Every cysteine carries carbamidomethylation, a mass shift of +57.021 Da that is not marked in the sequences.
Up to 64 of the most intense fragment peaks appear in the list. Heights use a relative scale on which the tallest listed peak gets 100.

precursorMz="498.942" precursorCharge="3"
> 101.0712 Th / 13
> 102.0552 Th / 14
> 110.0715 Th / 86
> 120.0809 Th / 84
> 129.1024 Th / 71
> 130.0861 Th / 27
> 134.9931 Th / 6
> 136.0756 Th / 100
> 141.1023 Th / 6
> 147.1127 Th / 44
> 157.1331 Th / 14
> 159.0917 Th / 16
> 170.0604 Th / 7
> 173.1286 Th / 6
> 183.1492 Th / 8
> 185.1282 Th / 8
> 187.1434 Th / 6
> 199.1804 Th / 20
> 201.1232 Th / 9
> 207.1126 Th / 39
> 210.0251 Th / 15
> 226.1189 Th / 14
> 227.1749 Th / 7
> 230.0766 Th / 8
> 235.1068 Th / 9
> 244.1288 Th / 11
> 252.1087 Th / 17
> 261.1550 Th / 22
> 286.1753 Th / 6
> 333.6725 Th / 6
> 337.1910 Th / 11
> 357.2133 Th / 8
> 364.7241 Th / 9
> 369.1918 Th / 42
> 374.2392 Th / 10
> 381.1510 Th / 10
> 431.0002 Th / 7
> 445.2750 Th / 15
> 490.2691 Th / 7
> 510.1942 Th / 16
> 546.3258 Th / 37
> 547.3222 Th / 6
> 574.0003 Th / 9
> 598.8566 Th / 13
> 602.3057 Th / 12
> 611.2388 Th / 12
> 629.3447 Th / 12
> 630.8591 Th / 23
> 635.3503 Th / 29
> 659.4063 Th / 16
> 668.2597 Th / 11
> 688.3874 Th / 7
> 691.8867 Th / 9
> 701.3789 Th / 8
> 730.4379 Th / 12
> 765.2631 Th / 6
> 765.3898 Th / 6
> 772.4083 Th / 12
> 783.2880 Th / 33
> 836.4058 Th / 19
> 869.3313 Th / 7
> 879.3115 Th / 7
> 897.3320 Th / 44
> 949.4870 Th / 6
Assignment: AYGRM[Oxidation]GLALTALNK (prob. 99%)
Share of listed intensity explained: 42%; Bond coverage: 8 of 13; Source protein: Small glutamine-rich tetratricopeptide repeat-containing protein beta (SGTB, Q96EQ0); Neutral mass: 1493.804 Da
Fragment annotation:
y1-H2O 129.1024
y1-NH3 130.0861
imm(Y) 136.0756
y1 147.1127
a2 207.1126
b2 235.1068
y2-NH3 244.1288
y2 261.1550
int(ALT) 286.1753
y3-NH3 357.2133
y3 374.2392
y4 445.2750
y5 546.3258
y12-CH4SO²⁺ 598.8566
y12²⁺ 630.8591
y6 659.4063
y7 730.4379
b8-CH4SO 772.4083
b8 836.4058
b9 949.4870

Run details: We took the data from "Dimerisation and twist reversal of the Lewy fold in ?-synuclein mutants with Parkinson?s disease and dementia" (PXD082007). Source species: Homo sapiens. Conditions of this sample: material: brain; extract: sarkosyl-insoluble fraction; clinical group: Parkinson's disease; method: label-free LC-MS/MS, Q Exactive Plus. The digestion used trypsin. Dissociation method: HCD.